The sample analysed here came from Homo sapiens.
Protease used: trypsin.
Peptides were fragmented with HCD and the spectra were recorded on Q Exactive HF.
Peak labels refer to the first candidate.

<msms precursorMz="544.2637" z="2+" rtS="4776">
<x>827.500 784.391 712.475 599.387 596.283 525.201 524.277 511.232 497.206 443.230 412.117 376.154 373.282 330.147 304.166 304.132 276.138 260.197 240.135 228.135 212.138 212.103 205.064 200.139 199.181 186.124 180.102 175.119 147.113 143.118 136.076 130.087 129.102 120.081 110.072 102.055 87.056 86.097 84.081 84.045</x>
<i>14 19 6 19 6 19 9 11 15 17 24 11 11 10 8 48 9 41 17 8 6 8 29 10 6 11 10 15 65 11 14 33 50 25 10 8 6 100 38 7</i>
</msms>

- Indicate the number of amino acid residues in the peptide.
  The peptide is 9 residues long.

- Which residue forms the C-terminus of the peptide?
  Lysine, symbol K.

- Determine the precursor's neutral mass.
  First m/z − 1.00728, then × 2: 1086.513 Da.

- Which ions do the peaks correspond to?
  immonium L/I = 86.097; y1 = 147.113; y1-H2O = 129.102; b3 = 304.132; y2 = 260.197; immonium K-NH3 = 84.081; y1-NH3 = 130.087; b2 = 205.064; int. PYC[Trioxidation] = 412.117; y6 = 784.391; int. PYC[Trioxidation]I = 525.201; b3-CH4SO = 240.135; immonium Y = 136.076; y3 = 373.282; y4 = 524.277; a3 = 276.138

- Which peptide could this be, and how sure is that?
  M[Oxidation]GVPYC[Trioxidation]IIK [0.90]